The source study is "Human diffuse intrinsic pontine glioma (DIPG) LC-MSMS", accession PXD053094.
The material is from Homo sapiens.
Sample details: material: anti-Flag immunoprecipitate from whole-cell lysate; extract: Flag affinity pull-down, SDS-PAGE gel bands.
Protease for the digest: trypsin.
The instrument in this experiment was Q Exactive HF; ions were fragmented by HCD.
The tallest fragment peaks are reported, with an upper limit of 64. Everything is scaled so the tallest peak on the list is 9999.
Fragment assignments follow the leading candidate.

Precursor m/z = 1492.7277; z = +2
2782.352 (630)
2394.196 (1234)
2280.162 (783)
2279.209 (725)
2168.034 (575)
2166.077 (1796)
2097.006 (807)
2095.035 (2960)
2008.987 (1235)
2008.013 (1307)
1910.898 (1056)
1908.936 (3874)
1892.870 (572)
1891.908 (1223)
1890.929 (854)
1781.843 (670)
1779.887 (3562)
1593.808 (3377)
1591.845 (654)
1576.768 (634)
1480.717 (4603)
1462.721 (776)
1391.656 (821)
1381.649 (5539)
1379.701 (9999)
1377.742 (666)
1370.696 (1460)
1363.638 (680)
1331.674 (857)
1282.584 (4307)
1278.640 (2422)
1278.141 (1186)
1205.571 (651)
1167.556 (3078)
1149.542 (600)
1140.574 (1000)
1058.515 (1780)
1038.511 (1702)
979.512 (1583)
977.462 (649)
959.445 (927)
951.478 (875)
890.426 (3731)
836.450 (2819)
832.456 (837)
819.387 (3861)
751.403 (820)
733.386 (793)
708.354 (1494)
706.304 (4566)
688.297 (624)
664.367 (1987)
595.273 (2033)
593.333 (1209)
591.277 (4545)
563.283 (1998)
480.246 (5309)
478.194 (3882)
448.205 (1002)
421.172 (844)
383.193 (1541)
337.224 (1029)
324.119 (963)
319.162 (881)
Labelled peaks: {"1379.701": "y25^2", "1381.649": "y12", "480.246": "internal PPGID", "1480.717": "y13", "706.304": "b7", "591.277": "b6", "1282.584": "y11", "478.194": "b5", "1908.936": "y16", "819.387": "b8", "890.426": "b9", "1779.887": "y15", "1593.808": "y14", "1167.556": "y10", "2095.035": "y18", "836.450": "y7", "595.273": "y5", "563.283": "a6", "2166.077": "y19", "1058.515": "b11-H2O", "1038.511": "y9", "383.193": "internal PGID", "708.354": "y6", "1370.696": "y25-H2O^2", "2008.013": "y17", "2394.196": "y21", "1891.908": "y16-NH3", "593.333": "internal PPGIDL", "448.205": "y4", "324.119": "b3", "959.445": "b10-H2O", "319.162": "y3", "951.478": "y8", "1890.929": "y16-H2O", "421.172": "b4", "1391.656": "b13", "1462.721": "y13-H2O", "1363.638": "y12-H2O", "1205.571": "b12", "977.462": "b10", "1576.768": "y14-NH3", "688.297": "b7-H2O", "1149.542": "y10-H2O"}
Best candidate: [-17.0265]-QDPPGIDLASVEWLVVDESDKLFEDGK
Chance of being right: 0.99
Modifications: cyclisation to pyroglutamate on the N-terminus
Chemical formula: C134H202N30O47
Precursor mass error: +2.3 ppm
Cleavages seen: 23 of 26
From protein: Probable ATP-dependent RNA helicase DDX52 (DDX52, Q9Y2R4)
Position in protein: 302-328
Species: Homo sapiens